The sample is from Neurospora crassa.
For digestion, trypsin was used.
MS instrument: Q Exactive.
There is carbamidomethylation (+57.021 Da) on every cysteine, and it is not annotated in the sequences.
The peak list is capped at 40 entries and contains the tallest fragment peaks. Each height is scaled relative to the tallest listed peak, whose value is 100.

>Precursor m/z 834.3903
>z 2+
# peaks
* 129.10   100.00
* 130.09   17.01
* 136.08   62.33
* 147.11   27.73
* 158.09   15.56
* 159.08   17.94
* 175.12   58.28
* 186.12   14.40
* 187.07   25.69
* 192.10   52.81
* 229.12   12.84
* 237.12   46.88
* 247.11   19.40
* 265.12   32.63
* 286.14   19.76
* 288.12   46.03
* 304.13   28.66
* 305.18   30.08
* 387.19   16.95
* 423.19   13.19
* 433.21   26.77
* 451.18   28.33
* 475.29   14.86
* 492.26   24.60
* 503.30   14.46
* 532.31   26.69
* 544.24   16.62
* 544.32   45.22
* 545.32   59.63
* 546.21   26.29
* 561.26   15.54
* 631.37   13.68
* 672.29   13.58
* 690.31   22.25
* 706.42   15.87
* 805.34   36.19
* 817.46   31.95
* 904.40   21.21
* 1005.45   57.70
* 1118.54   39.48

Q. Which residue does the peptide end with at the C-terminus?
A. The residue is lysine (K).

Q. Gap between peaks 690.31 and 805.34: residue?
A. Between the peaks lies a gap of 115.03, matching aspartate (D), for which the residue mass is 115.03.

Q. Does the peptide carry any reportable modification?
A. No, there is none to report.

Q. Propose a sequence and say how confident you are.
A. YTGEVLTVDEQGNDK
Confidence: confident

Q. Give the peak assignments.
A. 129.10: y(1)-H2O; 136.08: Imm-Y; 1005.45: y(9); 237.12: a(2); 288.12: internal TGE; 1118.54: y(10); 805.34: y(7); 265.12: b(2); 304.13: b(3)-H2O; 451.18: b(4); 147.11: y(1); 433.21: y(4); 187.07: internal GE; 690.31: y(6); 904.40: y(8); 286.14: internal GEV; 247.11: b(2)-H2O; 159.08: internal TG; 130.09: y(1)-NH3; 387.19: internal TGEV; 544.24: y(5)-NH3; 561.26: y(5); 672.29: y(6)-H2O; 423.19: a(4); 229.12: internal EV

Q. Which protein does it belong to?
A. Succinate dehydrogenase [ubiquinone] flavoprotein subunit, mitochondrial (tca-12, A7UWT5), residues 417 to 431.

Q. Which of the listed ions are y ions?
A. y1, y4, y5, y6, y7, y8, y9 and y10.

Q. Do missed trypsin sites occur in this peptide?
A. It has none.